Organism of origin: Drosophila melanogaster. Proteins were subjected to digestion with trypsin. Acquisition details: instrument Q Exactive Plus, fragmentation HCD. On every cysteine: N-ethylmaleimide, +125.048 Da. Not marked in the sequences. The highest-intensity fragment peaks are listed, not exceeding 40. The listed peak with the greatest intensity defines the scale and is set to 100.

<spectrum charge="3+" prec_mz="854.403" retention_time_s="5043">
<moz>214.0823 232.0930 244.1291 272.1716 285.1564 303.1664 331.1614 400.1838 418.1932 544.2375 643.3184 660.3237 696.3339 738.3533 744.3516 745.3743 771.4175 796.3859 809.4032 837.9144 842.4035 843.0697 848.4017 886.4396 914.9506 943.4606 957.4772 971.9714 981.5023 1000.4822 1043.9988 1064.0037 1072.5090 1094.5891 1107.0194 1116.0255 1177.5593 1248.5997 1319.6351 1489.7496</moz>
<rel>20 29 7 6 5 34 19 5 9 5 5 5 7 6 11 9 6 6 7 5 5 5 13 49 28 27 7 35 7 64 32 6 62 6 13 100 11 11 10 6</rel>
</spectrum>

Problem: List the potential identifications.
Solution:
- SSGVSGSGGGGPGGAGLAAGYADKENQPR	99%

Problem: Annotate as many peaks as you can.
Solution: 214.0823 -> b3-H2O; 232.0930 -> b3; 244.1291 -> internal DK; 272.1716 -> y2; 303.1664 -> a4; 331.1614 -> b4; 400.1838 -> b5-H2O; 418.1932 -> b5; 544.2375 -> b7-H2O; 643.3184 -> y5; 660.3237 -> y12^2; 745.3743 -> y14^2; 771.4175 -> y6; 796.3859 -> y27^3; 809.4032 -> y16^2; 837.9144 -> y17^2; 848.4017 -> precursor-H2O^3; 886.4396 -> y7; 914.9506 -> y19^2; 943.4606 -> y20^2; 957.4772 -> y8; 971.9714 -> y21^2; 1000.4822 -> y22^2; 1043.9988 -> y23^2; 1064.0037 -> y24-NH3^2; 1072.5090 -> y24^2; 1107.0194 -> y25-H2O^2; 1116.0255 -> y25^2; 1177.5593 -> y10; 1248.5997 -> y11; 1319.6351 -> y12; 1489.7496 -> y14